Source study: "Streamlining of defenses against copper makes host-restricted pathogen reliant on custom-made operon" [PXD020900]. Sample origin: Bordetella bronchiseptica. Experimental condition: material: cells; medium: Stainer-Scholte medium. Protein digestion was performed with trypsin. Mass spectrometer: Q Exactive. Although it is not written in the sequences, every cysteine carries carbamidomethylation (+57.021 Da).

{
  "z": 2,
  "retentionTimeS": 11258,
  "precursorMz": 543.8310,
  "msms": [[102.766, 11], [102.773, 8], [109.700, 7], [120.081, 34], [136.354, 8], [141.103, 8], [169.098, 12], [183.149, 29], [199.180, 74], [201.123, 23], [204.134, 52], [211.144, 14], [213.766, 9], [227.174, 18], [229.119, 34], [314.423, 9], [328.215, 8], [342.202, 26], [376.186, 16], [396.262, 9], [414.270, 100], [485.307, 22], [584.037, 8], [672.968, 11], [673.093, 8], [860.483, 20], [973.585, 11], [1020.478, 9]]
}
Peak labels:
ion	m/z
y2	204.134
y4	414.270
y5	485.307
y8	860.483
b2	227.174
b3	342.202
y4-H2O	396.262
a2	199.180
int. AP-CO	141.103
int. AP	169.098
int. PI-CO	183.149
int. LD-CO	201.123
int. PI	211.144
int. LD	229.119
int. DIF	376.186
imm. F	120.081
Suggested sequence: ILDIFAPIGK
Confidence: 99%
PTMs: none
Molecular formula: C53H87N11O13
Calculated monoisotopic mass: 1085.6485 Da
Precursor mass error: -1.0 ppm
Cleavages seen: 5 of 9
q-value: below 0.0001
Organism: Bordetella bronchiseptica